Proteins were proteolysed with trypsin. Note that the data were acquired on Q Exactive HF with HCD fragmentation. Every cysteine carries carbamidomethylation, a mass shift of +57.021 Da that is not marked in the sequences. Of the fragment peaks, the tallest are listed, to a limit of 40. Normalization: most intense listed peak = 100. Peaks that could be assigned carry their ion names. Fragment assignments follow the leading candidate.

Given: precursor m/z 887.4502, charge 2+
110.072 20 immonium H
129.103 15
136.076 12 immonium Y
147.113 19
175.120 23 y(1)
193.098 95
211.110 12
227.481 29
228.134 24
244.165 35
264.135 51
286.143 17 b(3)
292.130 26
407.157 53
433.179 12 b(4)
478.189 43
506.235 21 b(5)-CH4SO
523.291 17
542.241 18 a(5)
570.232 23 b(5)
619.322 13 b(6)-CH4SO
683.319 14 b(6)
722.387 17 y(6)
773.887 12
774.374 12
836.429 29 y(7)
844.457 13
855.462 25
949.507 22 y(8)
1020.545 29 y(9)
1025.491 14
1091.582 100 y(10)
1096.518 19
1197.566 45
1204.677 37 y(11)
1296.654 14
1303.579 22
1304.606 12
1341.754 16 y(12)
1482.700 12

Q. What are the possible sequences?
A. DVAM[+15.9949]HIAAINPTYVSR, probability 99%

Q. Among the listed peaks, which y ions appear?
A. y1, y6, y7, y8, y9, y10, y11 and y12.

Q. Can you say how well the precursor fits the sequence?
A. A theoretical m/z of 887.4513 puts the error at -1.2 ppm.